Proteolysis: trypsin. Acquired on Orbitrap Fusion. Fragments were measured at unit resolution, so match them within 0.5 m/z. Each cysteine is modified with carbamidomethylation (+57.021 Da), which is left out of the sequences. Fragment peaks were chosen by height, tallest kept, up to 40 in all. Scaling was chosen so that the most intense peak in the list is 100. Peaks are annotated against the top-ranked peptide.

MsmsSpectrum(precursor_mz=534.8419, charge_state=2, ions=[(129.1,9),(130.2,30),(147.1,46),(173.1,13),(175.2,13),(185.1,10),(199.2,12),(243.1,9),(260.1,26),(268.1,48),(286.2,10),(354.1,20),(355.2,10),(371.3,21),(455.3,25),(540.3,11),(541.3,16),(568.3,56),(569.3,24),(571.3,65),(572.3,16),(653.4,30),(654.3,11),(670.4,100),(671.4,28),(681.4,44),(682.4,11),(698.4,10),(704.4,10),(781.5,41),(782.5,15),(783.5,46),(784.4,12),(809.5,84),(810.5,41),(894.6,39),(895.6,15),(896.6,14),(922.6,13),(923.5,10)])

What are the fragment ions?
175.2,y1 +R
371.3,y3 +PV
571.3,y5 +SI
670.4,y6 +V
783.5,y7 +I
896.6,y8 +L
173.1,b2 +AT
286.2,b3 +L
698.4,b7
894.6,b9 +PV
354.1,y3-17
653.4,y6-17
268.1,b3-18
572.3,y5 13C
654.3,y6-17 13C
671.4,y6 13C
784.4,y7 13C
895.6,b9 13C

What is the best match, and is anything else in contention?
ATLIVSIPVR, 99%

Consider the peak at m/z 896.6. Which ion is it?
m/z 896.6 is identified as y8, representing the last 8 residues (LIVSIPVR), charge 1+.

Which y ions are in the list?
y1, y3, y5, y6, y7 and y8.

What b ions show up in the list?
b2, b3, b7 and b9.

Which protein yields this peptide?
Glutamate dehydrogenase (Tery_4311, Q10WR8), residues 35 to 44.